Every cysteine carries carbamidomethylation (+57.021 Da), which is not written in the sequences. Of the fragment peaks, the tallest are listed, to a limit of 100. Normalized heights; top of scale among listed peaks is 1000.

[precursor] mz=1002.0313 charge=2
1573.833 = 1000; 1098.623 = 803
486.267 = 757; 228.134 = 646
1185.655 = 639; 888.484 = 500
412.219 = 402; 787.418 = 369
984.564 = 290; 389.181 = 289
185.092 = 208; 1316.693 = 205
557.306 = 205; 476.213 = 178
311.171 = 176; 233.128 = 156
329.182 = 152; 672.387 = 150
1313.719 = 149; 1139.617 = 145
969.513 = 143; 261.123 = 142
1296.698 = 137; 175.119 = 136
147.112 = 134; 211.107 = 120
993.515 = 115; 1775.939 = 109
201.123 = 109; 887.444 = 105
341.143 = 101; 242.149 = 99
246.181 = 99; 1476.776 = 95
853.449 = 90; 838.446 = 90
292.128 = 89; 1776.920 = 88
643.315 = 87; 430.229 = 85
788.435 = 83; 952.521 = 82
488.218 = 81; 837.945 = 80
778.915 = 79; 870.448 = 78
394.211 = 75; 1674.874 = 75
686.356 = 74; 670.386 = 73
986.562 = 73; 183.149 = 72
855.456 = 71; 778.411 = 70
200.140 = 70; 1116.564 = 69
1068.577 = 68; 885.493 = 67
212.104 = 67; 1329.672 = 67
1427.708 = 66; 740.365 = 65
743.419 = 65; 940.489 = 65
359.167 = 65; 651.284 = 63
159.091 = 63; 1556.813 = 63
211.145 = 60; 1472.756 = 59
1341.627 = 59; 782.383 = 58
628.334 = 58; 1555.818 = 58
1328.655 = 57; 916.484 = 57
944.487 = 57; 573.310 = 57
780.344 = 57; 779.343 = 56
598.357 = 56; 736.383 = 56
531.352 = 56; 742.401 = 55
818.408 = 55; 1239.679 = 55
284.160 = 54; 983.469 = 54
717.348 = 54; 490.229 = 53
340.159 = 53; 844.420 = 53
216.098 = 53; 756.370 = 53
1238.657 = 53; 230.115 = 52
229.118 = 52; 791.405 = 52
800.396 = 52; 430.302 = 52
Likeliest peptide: VQTTPYQSPLPEMTAIVK - very high, 99%
Molecular formula: C90H147N21O28S
Monoisotopic mass: 2002.0445 Da
Intensity explained: 61%
Cleavages seen: 12 of 17
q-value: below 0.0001
Taxon: Nasonia vitripennis
Order not shown by the fragments: V1-Q2, P9-L10, P11-M13, A15-I16
Peaks accounted for: y1 (147.11); internal PL-CO (183.15); internal SP (185.09); a2 (200.14); b2-NH3 (211.11); internal PL (211.15); internal QT-H2O (212.10); internal QS (216.10); b2 (228.13); internal QT (230.12); internal PY-CO (233.13); y2 (246.18); internal PY (261.12); internal YQ (292.13); b3-H2O (311.17); b3 (329.18); internal PYQ (389.18); b4-H2O (412.22); b4 (430.23); y4 (430.30); internal PYQS (476.21); internal TPYQ (490.23); y5 (531.35); internal PEMTAI (643.32); internal PYQSPL (686.36); y14-H2O++ (778.41); y14-NH3++ (778.92); y14++ (787.42); b7-H2O (800.40); b7 (818.41); y15++ (837.95); y15++ isotope (838.45); y8 (888.48); parent-NH3++ (993.52); y10 (1098.62); y11 (1185.66); y12-NH3 (1296.70); y12 (1313.72); y13 (1476.78); y14-H2O (1555.82); y14-NH3 (1556.81); y14 (1573.83); y15 (1674.87); y16 (1775.94)
Probably mixed in: LQAPPHQLVPFNEYQVAVNNALAPGGQK (3+, m/z 1000.86): b2 (242.15); y5 (486.27); y6 (557.31); y7 (670.39); b8 (885.49); y10 (969.51); b9 (984.56); y11 (1068.58); y12 (1139.62)

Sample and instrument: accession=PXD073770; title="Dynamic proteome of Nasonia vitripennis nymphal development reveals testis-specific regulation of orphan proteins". This one is from Nasonia vitripennis. Digested with trypsin. Which instrument? Q Exactive HF.